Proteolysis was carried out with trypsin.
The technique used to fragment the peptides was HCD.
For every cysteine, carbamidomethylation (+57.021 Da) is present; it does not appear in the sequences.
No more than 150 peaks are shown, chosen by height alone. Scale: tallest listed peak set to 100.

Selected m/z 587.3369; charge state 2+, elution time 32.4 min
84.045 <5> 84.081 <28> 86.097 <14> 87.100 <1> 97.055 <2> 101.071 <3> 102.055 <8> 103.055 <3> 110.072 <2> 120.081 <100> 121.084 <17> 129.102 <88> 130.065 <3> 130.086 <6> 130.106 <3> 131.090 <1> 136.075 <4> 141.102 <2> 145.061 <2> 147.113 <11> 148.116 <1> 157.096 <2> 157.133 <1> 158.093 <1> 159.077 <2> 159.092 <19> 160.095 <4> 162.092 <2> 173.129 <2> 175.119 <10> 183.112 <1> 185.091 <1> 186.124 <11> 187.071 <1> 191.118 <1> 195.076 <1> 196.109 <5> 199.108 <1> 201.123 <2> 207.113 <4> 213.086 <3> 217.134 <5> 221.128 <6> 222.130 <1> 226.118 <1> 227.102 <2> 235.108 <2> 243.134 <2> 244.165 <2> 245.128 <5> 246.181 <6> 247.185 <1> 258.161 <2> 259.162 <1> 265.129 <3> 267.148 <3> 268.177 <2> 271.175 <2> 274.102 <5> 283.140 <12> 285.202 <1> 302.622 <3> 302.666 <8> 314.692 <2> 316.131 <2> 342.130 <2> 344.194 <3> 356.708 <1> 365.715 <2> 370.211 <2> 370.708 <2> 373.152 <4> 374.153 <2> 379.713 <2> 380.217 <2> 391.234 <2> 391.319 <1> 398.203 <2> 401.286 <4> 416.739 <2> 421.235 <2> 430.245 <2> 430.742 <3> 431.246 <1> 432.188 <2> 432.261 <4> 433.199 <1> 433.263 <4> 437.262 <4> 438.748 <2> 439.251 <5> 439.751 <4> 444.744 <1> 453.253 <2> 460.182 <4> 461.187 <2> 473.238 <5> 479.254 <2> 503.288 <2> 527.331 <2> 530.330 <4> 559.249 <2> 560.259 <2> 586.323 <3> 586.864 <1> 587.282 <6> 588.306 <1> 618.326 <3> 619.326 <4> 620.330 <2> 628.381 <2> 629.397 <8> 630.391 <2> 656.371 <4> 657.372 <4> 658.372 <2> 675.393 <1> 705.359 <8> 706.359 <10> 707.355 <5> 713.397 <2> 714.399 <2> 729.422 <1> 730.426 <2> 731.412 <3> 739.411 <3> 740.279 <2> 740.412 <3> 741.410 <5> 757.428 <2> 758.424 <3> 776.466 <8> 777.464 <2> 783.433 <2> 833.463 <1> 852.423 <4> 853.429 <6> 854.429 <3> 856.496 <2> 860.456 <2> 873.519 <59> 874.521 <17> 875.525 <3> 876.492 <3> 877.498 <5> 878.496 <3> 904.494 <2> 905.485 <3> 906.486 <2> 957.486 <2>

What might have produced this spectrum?
#1 DGKPFVELLR, probability 98%

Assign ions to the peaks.
84.045 (imm E-H2O), 84.081 (imm K-NH3), 86.097 (imm L/I), 87.100 (imm L/I 13C), 102.055 (imm E), 120.081 (imm F), 121.084 (imm F 13C), 145.061 (a2), 158.093 (y1-NH3), 175.119 (y1), 271.175 (y2-NH3), 283.140 (b3-H2O), 344.194 (int. PFV), 370.211 (a4), 398.203 (b4), 401.286 (y3), 430.245 (int. GKPF), 431.246 (int. GKPF 13C), 437.262 (y7²⁺), 473.238 (int. PFVE), 530.330 (y4), 586.323 (int. PFVEL), 629.397 (y5), 776.466 (y6), 777.464 (y6 13C), 856.496 (y7-NH3), 873.519 (y7), 874.521 (y7 13C), 875.525 (y7 13C2)
Probably mixed in: KRLEETFFSGEWVK [z=3] - 147.113 (y1), 246.181 (y2), 285.202 (b2), 432.261 (y3), 527.331 (b4), 618.326 (y5), 656.371 (b5), 705.359 (y6), 852.423 (y7), 904.494 (b7)